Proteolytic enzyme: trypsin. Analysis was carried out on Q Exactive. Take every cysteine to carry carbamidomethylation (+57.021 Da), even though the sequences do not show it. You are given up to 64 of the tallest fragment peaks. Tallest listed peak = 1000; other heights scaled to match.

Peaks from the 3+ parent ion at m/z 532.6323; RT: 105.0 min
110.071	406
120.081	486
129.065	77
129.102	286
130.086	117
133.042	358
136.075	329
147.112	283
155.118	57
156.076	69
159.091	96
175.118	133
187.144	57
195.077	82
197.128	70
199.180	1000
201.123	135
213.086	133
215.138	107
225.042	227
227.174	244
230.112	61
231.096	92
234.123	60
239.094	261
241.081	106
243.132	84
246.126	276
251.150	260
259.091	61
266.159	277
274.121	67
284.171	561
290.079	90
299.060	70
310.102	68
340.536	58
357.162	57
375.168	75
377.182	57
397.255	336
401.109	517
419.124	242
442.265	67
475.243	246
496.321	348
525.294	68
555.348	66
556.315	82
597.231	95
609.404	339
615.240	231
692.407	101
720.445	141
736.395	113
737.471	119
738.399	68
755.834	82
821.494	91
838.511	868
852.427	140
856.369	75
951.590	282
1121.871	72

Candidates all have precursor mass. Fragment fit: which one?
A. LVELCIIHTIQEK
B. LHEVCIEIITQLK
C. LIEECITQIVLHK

Answer: C (LIEECITQIVLHK).

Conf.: 0.99
Fragment ions: [(199.18, "a2"), (838.51, "y7"), (284.17, "y2"), (401.11, "int(EEC-H2O)"), (110.07, "immonium H"), (133.04, "immonium C(cam)"), (496.32, "y4"), (609.40, "y5"), (397.26, "y3"), (129.10, "y1-H2O"), (147.11, "y1"), (951.59, "y8"), (266.16, "y2-H2O"), (246.13, "int(CI-CO)"), (251.15, "int(LH)"), (227.17, "b2"), (419.12, "int(EEC)"), (130.09, "y1-NH3"), (215.14, "int(IT)"), (241.08, "int(EE-H2O)"), (231.10, "int(EE-CO)"), (290.08, "int(EC)"), (243.13, "int(IE)"), (556.32, "y9^2+"), (375.17, "int(CIT)"), (197.13, "int(IT-H2O)"), (442.27, "int(TQIV)"), (274.12, "int(CI)"), (259.09, "int(EE)"), (230.11, "int(TQ)"), (187.14, "int(IT-CO)")]